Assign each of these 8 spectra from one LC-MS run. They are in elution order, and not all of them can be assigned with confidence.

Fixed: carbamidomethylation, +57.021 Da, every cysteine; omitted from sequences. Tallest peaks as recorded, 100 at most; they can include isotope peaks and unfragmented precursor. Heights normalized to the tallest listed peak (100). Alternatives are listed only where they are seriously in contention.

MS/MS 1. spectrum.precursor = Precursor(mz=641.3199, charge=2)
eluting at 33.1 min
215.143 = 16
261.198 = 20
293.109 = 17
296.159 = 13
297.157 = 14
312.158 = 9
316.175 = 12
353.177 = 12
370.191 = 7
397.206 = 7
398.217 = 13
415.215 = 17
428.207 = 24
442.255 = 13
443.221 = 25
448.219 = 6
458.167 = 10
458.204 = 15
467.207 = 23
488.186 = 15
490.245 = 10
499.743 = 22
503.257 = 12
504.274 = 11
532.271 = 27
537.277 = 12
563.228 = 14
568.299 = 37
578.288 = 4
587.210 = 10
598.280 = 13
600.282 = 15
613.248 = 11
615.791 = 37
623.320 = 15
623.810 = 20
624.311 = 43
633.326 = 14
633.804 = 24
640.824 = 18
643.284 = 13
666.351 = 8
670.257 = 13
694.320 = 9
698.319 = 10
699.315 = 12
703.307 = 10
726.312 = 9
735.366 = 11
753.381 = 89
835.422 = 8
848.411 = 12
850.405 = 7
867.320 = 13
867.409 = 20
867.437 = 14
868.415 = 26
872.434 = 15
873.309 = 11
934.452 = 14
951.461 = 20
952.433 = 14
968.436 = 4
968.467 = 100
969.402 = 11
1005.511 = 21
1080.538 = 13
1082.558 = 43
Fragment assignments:
296.159,b3-H2O
397.206,b4-H2O
415.215,b4
532.271,y9-H2O++
598.280,b6-H2O
666.351,y5
735.366,y6-H2O
753.381,y6
850.405,y7-NH3
867.409,y7
951.461,y8-NH3
968.467,y8
Interpretation: EALTNSYENIK
Chance of being right: 90%
Next best: nothing close

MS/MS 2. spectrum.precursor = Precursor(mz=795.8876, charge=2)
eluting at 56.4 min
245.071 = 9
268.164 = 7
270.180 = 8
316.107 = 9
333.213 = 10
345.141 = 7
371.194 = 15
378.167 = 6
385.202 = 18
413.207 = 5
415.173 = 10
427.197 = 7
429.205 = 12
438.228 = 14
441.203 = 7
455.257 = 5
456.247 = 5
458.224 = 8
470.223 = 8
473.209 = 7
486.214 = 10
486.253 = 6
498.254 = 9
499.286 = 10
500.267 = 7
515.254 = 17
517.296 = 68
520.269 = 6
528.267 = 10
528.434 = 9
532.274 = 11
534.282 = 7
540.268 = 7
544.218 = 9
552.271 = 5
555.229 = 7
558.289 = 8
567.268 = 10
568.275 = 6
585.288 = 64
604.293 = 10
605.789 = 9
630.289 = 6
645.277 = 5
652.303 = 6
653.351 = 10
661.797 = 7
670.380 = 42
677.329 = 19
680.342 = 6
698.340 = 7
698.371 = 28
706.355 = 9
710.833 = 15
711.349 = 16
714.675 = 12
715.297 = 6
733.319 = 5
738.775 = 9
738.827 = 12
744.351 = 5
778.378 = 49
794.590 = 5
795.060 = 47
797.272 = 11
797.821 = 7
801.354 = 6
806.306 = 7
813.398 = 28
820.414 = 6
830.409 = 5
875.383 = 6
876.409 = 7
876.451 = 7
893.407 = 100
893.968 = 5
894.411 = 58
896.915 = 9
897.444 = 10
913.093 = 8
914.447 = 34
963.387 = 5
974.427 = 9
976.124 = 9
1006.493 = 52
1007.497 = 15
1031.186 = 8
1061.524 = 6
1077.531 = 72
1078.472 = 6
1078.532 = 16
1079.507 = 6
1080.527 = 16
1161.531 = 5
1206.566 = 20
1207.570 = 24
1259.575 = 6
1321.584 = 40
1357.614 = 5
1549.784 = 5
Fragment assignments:
270.180,b3
333.213,y3
371.194,internal PSVS
385.202,b4
499.286,y5-H2O
500.267,y5-NH3
517.296,y5
567.268,b6-H2O
568.275,b6-H2O 13C
585.288,b6
652.303,y12-H2O++
670.380,a7
677.329,y6
698.371,b7
710.833,y13++
778.378,y7
813.398,b8
875.383,y8-H2O
893.407,y8
894.411,y8 13C
914.447,b9
1006.493,y9
1007.497,y9 13C
1077.531,y10
1078.532,y10 13C
1206.566,y11
1207.570,y11 13C
1321.584,y12
1357.614,b13
Interpretation: GIVDEALDTCPSVSK
Chance of being right: 99%
Next best: nothing close

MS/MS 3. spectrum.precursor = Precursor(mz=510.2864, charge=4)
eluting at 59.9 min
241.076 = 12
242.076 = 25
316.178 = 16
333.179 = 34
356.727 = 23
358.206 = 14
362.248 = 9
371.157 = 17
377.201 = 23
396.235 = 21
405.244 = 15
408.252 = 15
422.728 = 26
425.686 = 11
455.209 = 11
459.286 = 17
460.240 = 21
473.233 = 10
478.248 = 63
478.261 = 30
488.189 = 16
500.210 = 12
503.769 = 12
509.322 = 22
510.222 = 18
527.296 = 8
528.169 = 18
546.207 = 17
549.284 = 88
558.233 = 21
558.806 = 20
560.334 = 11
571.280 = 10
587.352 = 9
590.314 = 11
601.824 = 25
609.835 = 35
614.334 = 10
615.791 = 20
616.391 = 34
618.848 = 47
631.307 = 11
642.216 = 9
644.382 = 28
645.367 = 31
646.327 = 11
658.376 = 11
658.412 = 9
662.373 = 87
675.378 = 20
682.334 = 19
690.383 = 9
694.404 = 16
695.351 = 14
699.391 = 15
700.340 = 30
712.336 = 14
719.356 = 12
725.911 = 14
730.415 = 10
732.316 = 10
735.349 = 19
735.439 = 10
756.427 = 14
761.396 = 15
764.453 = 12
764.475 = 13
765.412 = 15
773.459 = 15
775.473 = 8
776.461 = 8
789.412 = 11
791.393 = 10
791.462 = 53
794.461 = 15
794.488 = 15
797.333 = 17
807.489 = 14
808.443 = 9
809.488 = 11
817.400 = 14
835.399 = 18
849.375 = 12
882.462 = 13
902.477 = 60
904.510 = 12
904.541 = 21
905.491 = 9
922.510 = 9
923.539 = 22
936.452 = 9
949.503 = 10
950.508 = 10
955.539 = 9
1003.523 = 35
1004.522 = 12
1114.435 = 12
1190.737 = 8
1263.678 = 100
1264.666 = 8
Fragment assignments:
377.201,y3
455.209,b4-H2O
460.240,y4-H2O
473.233,b4
478.248,y4
549.284,y5
558.806,b10++
662.373,y6
694.404,internal PKHAIF
725.911,y13-H2O++
904.510,y8-H2O
905.491,y8-NH3
922.510,y8
1003.523,b9
1004.522,b9 13C
1263.678,b11
Interpretation: TLEEPPKHAIFILATTEK
Chance of being right: 90%
Next best: nothing close

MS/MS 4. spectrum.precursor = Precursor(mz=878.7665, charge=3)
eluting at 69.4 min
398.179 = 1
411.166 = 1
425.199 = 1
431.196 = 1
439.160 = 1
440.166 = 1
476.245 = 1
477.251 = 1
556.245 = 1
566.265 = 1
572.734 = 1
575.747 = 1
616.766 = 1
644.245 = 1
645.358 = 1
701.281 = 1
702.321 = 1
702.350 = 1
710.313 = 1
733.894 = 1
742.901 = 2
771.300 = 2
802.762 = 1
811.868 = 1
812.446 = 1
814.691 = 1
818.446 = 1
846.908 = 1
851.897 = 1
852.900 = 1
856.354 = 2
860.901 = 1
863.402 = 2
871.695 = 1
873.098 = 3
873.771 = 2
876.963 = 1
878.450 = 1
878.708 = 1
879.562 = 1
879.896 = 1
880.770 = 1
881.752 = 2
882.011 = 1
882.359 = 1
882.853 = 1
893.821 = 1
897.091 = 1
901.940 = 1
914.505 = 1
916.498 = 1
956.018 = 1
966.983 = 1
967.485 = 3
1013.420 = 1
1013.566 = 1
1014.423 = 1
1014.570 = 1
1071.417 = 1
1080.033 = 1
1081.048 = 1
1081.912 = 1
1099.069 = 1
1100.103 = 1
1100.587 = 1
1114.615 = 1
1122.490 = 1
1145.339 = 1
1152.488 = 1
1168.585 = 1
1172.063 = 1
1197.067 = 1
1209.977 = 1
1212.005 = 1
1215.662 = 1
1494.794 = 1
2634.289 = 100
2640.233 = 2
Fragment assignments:
439.160,b4
440.166,b4 13C
476.245,y4
575.747,b11++
702.350,y6
710.313,b14++
733.894,y14-H2O++
742.901,y14++
771.300,b8
851.897,b17-H2O++
860.901,b17++
873.098,precursor-NH3+++
914.505,y8
966.983,b19++
1013.420,b10
1013.566,y9
1014.423,b10 13C
1014.570,y9 13C
1080.033,b21++
1114.615,y10
1215.662,y11
2634.289,precursor
Interpretation: DDAHGFGALEHPTATTVVLPETMPK
Chance of being right: 90%
Next best: nothing close

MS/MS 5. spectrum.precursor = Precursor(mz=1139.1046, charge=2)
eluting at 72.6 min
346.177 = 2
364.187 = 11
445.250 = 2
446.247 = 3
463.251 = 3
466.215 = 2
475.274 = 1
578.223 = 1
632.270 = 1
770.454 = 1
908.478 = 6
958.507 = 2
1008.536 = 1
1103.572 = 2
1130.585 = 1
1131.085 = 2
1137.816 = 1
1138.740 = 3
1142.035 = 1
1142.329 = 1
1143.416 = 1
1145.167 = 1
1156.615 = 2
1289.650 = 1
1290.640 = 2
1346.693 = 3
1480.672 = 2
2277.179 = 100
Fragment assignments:
346.177,b3-H2O
364.187,b3
445.250,b4-H2O
463.251,b4
958.507,b16++
1103.572,y9
1130.585,precursor-NH3++
1131.085,precursor-NH3++ 13C
1156.615,b10-H2O
1289.650,y10
2277.179,precursor
Interpretation: VYTVPLISDWENQKEISQK
Chance of being right: 60%
Next best: another sequence or form (40%)

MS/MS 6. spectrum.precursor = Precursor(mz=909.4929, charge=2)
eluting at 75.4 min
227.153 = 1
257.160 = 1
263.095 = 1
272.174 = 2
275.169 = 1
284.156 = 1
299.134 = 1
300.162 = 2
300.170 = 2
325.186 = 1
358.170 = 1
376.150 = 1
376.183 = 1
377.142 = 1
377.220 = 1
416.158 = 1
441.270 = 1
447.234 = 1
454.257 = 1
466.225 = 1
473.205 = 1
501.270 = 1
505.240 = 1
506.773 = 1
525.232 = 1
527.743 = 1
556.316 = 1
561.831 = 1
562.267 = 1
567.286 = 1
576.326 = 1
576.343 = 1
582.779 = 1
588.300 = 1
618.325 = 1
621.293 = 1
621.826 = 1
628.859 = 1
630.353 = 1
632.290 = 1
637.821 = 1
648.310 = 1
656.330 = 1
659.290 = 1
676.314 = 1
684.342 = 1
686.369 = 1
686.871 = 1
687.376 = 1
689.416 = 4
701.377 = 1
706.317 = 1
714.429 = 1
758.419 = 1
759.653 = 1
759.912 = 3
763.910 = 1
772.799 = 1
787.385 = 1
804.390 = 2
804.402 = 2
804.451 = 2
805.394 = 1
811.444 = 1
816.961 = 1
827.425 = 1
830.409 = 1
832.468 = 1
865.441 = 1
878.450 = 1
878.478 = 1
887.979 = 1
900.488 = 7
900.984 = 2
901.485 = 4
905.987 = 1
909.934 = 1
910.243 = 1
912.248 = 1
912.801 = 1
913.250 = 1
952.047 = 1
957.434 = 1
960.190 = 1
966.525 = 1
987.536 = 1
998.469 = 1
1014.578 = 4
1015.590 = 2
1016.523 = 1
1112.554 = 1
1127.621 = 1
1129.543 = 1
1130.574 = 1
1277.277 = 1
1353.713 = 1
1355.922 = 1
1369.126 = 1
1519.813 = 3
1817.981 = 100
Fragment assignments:
257.160,y2-H2O
272.174,a2
275.169,y2
300.170,b2
447.234,b3
562.267,b4
576.326,y5
621.826,b10++
628.859,y11++
648.310,a5
656.330,b11-H2O++
659.290,b5-NH3
676.314,b5
686.369,y12++
686.871,y12++ 13C
689.416,y6
759.912,y13++
787.385,b6-NH3
804.402,b6
804.451,y7
827.425,b14-H2O++
900.488,precursor-H2O++
900.984,precursor-H2O++ 13C
1014.578,y9
1015.590,y9 13C
1112.554,b9-NH3
1817.981,precursor
Interpretation: WLFDNKPLDISLTQK
Chance of being right: 90%
Next best: nothing close

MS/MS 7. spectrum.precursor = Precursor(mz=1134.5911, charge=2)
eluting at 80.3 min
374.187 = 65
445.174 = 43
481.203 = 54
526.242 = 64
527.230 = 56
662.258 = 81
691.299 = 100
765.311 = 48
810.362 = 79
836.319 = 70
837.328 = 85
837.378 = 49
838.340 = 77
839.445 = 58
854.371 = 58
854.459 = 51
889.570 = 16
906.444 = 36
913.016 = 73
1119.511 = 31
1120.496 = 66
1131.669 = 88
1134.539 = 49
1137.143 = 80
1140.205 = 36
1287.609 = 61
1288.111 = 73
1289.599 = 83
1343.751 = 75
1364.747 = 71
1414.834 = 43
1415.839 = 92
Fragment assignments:
445.174,b4
691.299,b6
837.328,b7-NH3
854.371,b7
854.459,y16-NH3++
1119.511,b10-H2O
1120.496,b10-NH3
1131.669,y11
1414.834,y14
Interpretation: DNNTVFYPSVGTSIIVSDIVK
Chance of being right: 60%
Next best: another sequence or form (40%)

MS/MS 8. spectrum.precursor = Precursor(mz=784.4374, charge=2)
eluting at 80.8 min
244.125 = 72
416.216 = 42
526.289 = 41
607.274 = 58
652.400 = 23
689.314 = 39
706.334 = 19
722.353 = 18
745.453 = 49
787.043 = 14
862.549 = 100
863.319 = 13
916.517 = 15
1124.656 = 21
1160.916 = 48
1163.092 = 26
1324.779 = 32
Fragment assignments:
607.274,b5
689.314,b6-NH3
706.334,b6
745.453,y6-H2O
862.549,y7
1124.656,y9
1324.779,y11
Interpretation: DQSIYVVLDKLFK
Chance of being right: 90%
Next best: nothing close

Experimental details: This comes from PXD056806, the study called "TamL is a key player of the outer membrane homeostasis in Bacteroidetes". Taxon: Flavobacterium johnsoniae. The study asks what the TamA-like lipoprotein TamL does in the Bacteroidota Flavobacterium johnsoniae, using an IPTG-controlled TamL depletion strain. Cells were grown with IPTG (TamL expressed) or without it (TamL depleted), and outer membrane fractions and outer membrane vesicles were compared by label-free proteomics, with lipidomics and pull-downs as further analyses. Recorded for this sample: medium: CYE medium. enzyme=trypsin. Mass spectrometer used: timsTOF Pro.